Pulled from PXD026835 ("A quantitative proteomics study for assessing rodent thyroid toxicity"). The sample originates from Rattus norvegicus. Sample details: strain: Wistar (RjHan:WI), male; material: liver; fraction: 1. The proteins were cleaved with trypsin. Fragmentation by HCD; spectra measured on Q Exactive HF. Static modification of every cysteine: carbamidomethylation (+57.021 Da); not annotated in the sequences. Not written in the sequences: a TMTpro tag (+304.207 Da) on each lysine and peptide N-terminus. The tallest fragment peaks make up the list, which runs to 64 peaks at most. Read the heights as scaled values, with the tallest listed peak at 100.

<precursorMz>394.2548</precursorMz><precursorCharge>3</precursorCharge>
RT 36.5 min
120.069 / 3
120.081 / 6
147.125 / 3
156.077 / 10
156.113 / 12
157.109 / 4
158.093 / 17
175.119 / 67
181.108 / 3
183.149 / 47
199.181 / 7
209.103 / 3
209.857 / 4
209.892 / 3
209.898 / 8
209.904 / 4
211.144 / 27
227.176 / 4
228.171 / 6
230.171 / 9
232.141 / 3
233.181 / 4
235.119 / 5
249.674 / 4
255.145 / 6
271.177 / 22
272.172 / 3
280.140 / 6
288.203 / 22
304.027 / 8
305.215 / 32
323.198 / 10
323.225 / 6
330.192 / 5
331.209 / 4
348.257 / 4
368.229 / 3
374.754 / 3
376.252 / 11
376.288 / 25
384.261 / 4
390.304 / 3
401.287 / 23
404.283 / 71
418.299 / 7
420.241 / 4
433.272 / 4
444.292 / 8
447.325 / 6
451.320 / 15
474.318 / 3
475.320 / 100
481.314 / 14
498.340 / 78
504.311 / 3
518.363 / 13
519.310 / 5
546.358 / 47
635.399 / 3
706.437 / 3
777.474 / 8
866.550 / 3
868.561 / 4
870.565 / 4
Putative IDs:
1. VAAHPILR - 99%
Formula: C48[13C]7H94N14[15N]2O12 | Precursor mass error: +1.1 ppm | Intensity explained: 77% | Cleavages seen: 7 of 7 | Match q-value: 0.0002 | Taxon: Rattus norvegicus | Observed mass: 1179.743 Da
Peak labels: 157.11: y1-18 | 158.09: y1-17 | 175.12: y1 | 181.11: internal AH-28 | 183.15: internal PI-28 | 199.18: internal IL-28 | 209.10: internal AH | 211.14: internal PI | 227.18: internal IL | 235.12: internal HP | 249.67: y4^2+ | 271.18: y2-17 | 280.14: internal AAH | 288.20: y2 | 305.22: tag ion | 376.29: a1 | 384.26: y3-17 | 401.29: y3 | 404.28: b1 | 447.33: a2 | 475.32: b2 | 481.31: y4-17 | 498.34: y4 | 518.36: a3 | 546.36: b3 | 635.40: y5 | 706.44: y6 | 777.47: y7